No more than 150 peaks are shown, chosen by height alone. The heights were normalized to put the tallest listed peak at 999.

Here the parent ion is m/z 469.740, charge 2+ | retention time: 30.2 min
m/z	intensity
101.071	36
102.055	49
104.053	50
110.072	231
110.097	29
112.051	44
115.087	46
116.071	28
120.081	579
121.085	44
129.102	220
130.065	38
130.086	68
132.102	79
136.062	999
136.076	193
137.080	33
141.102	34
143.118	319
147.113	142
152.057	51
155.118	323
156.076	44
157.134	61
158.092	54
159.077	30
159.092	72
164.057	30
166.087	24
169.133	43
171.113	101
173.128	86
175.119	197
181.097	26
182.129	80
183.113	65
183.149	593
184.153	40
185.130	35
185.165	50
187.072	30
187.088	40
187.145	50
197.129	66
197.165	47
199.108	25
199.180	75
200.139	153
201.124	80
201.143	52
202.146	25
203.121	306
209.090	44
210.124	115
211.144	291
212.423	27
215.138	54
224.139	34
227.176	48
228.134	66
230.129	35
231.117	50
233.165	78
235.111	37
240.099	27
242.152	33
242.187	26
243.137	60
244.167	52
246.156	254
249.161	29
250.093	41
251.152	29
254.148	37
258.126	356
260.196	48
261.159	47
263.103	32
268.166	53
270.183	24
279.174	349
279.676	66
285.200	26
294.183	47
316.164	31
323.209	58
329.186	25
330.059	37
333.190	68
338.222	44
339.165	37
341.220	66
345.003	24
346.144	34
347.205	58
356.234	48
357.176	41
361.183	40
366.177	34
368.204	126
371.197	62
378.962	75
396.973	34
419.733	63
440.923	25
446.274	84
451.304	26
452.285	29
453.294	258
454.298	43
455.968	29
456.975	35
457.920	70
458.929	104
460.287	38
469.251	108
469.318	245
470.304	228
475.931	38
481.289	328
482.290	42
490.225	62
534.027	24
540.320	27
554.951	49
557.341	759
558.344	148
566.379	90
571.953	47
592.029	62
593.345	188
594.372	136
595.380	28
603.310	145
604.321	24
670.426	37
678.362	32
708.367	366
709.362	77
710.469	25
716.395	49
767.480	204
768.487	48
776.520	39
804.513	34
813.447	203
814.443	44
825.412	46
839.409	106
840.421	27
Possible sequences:
  VMDFLTGR | very strong, 99%
PTMs: none | Formula: C41H67N11O12S | Share of listed intensity explained: 15% | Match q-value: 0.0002 | Protein: General transcription and DNA repair factor IIH helicase/translocase subunit XPB/SSL2 (SSL2, Q00578) | Residues: 473-480 | Organism: Saccharomyces cerevisiae | Precursor neutral mass: 937.465 Da | Order taken from the database: T6-G7
Ions assigned:
104.053 imm. M
120.081 imm. F
121.085 imm. F M+1
158.092 y1-NH3
175.119 y1
203.121 a2
231.117 b2
316.164 y3-NH3
333.190 y3
346.144 b3
446.274 y4
593.345 y5
708.367 y6
839.409 y7

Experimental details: Biological source: Saccharomyces cerevisiae. Proteins were subjected to digestion with trypsin. Run on Q Exactive HF, fragmented with HCD.